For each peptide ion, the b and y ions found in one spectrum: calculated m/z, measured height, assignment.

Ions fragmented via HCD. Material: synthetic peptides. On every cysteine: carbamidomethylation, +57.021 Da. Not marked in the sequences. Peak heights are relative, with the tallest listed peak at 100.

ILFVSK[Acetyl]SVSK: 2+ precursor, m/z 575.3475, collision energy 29
(147.113, 3) (y1+)
(227.175, 52) (b2+)
(234.145, 2) (y2+)
(333.213, 2) (y3+)
(374.244, 15) (b3+)
(420.245, 7) (y4+)
(462.263, 10) (y8++)
(590.351, 7) (y5+)
(677.383, 55) (y6+)
(776.451, 38) (y7+)
(923.520, 100) (y8+)
(1036.604, 14) (y9+)

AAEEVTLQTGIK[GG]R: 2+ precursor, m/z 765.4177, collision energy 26
(143.081, 9) (b2+)
(175.119, 12) (y1+)
(272.124, 13) (b3+)
(401.167, 38) (b4+)
(417.257, 15) (y2+)
(465.280, 1) (y7++)
(500.235, 29) (b5+)
(515.804, 3) (y8++)
(530.341, 6) (y3+)
(565.338, 6) (y9++)
(587.362, 37) (y4+)
(601.283, 20) (b6+)
(629.859, 9) (y10++)
(678.362, 1) (b12++)
(688.410, 56) (y5+)
(694.381, 16) (y11++)
(714.367, 12) (b7+)
(729.899, 4) (y12++)
(816.469, 76) (y6+)
(842.425, 8) (b8+)
(929.553, 44) (y7+)
(943.473, 7) (b9+)
(1000.495, 1) (b10+)
(1030.600, 100) (y8+)
(1113.579, 2) (b11+)
(1129.669, 22) (y9+)
(1258.711, 7) (y10+)
(1355.717, 3) (b12+)
(1387.754, 2) (y11+)

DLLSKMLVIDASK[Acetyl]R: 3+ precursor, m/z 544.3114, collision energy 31
(175.119, 5) (y1+)
(229.118, 26) (b2+)
(252.150, 2) (y4++)
(309.664, 1) (y5++)
(342.202, 5) (b3+)
(345.224, 4) (y2+)
(366.206, 5) (y6++)
(401.231, 2) (b7++)
(429.234, 4) (b4+)
(432.257, 23) (y3+)
(503.294, 46) (y4+)
(557.329, 4) (b5+)
(601.850, 5) (y10++)
(618.321, 100) (y5+)
(645.366, 8) (y11++)
(688.370, 13) (b6+)
(701.908, 13) (y12++)
(731.405, 47) (y6+)
(801.454, 27) (b7+)
(830.473, 14) (y7+)
(900.522, 26) (b8+)
(943.557, 10) (y8+)
(1074.598, 8) (y9+)

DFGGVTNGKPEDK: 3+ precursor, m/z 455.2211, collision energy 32
(147.113, 21) (y1+)
(262.140, 36) (y2+)
(263.103, 18) (b2+)
(391.182, 3) (y3+)
(394.201, 8) (y7++)
(444.725, 38) (y8++)
(488.235, 100) (y4+)
(494.259, 5) (y9++)
(522.770, 8) (y10++)
(551.280, 31) (y11++)
(616.330, 8) (y5+)
(673.352, 31) (y6+)
(787.394, 31) (y7+)
(888.442, 41) (y8+)

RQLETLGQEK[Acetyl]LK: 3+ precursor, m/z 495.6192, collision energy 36
(147.113, 17) (y1+)
(260.197, 16) (y2+)
(264.150, 2) (b4++)
(285.167, 16) (b2+)
(314.674, 6) (b5++)
(398.251, 33) (b3+)
(430.302, 29) (y3+)
(527.294, 70) (b4+)
(559.345, 35) (y4+)
(628.341, 100) (b5+)
(687.404, 14) (y5+)
(741.425, 14) (b6+)
(744.425, 86) (y6+)
(798.447, 10) (b7+)
(857.509, 10) (y7+)
(926.505, 3) (b8+)
(958.557, 3) (y8+)
(1055.548, 2) (b9+)

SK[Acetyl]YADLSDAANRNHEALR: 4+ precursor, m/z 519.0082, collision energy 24
(258.145, 33) (b2+)
(359.240, 2) (y3+)
(360.682, 1) (b6++)
(384.539, 6) (y10+++)
(404.198, 2) (b7++)
(421.208, 5) (b3+)
(422.881, 4) (y11+++)
(451.892, 10) (y12+++)
(488.283, 3) (y4+)
(489.587, 7) (y13+++)
(492.245, 1) (b4+)
(505.268, 5) (y8++)
(527.929, 8) (y14+++)
(540.786, 13) (y9++)
(551.608, 27) (y15+++)
(572.264, 2) (b15+++)
(576.305, 16) (y10++)
(605.963, 100) (y16+++)
(607.272, 13) (b5+)
(633.819, 25) (y11++)
(662.664, 4) (y17+++)
(677.335, 32) (y12++)
(720.356, 4) (b6+)
(733.877, 7) (y13++)
(791.390, 28) (y14++)
(826.909, 11) (y15++)
(922.415, 1) (b8+)

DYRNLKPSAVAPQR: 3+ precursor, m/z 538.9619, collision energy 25
(175.119, 18) (y1+)
(200.619, 8) (y3++)
(236.137, 5) (y4++)
(364.706, 9) (y7++)
(395.714, 76) (b6++)
(400.230, 64) (y3+)
(413.233, 79) (y8++)
(435.199, 8) (b3+)
(444.240, 26) (b7++)
(471.267, 88) (y4+)
(487.756, 24) (b8++)
(523.275, 56) (b9++)
(570.336, 80) (y5+)
(572.809, 33) (b10++)
(608.328, 29) (b11++)
(641.373, 29) (y6+)
(668.894, 5) (y12++)
(728.405, 38) (y7+)
(790.421, 67) (b6+)
(825.458, 100) (y8+)
(1045.542, 9) (b9+)

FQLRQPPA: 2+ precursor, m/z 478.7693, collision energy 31
(187.108, 39) (y2+)
(273.163, 2) (b4++)
(276.134, 36) (b2+)
(284.160, 72) (y3+)
(337.193, 27) (b5++)
(385.719, 8) (b6++)
(389.218, 3) (b3+)
(434.245, 2) (b7++)
(545.319, 45) (b4+)
(568.320, 22) (y5+)
(673.378, 95) (b5+)
(681.404, 100) (y6+)
(770.431, 3) (b6+)
(809.463, 18) (y7+)